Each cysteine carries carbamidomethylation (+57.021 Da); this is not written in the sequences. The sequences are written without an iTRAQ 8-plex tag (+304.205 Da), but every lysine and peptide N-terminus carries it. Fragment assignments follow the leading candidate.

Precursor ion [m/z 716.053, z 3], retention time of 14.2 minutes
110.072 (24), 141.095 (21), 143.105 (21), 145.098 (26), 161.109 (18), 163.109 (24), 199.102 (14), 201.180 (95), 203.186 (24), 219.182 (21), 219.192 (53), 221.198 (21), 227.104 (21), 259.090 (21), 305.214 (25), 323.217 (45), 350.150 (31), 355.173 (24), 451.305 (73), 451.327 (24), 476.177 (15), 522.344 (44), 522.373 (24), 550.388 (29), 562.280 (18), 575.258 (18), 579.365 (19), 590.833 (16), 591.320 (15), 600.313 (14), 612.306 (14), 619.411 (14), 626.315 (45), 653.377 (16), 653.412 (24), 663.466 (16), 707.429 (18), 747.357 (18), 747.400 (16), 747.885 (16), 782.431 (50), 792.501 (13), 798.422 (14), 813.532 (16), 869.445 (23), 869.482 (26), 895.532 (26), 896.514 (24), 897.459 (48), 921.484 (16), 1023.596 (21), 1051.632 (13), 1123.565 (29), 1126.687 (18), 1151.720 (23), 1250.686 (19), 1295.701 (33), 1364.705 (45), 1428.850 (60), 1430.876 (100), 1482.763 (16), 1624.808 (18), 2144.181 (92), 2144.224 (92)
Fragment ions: nothing assigned
Possible sequences: unassigned
Neutral mass: 2145.137 Da

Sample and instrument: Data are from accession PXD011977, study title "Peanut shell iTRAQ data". Species of origin: Arachis hypogaea. Sample conditions: run type: fraction series; material: shell; extract: high-pH reversed-phase peptide fraction; itraq channels: mixed treatment conditions. Digestion: trypsin. MS used: TripleTOF 5600.